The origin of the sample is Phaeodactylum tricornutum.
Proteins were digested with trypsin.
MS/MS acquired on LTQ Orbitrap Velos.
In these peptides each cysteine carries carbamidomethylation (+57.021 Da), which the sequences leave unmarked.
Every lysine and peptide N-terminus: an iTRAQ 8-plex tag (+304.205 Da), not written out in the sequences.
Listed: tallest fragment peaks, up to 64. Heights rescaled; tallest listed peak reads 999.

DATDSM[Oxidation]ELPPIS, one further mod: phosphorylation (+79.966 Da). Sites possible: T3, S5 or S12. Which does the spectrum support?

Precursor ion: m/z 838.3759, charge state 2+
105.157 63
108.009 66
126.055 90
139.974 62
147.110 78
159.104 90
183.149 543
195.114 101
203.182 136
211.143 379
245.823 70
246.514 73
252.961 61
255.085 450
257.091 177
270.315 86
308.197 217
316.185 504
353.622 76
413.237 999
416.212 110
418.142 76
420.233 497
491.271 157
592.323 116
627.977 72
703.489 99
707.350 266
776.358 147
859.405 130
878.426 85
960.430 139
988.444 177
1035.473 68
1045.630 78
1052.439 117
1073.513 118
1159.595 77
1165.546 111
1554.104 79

Modified at S5: DATDS[Phospho]M[Oxidation]ELPPIS. For b3+ at 592.323 and b4+ at 707.350, S5 gives a match and placement on T3 gives none. The assignment to S5 agrees with y3+ at 316.185 and y4+ at 413.237, while the assignment to S12 does not.

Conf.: high, 99%
Matched peaks:
ion	m/z
int(LP-CO)	183.149
int(LP)	211.143
int(LPP)	308.197
y3+	316.185
y4+	413.237
b1+	420.233
b2+	491.271
b3+	592.323
b4+	707.350
b5-H3PO4+	776.358
b7-H3PO4+	1052.439
b8-H3PO4+	1165.546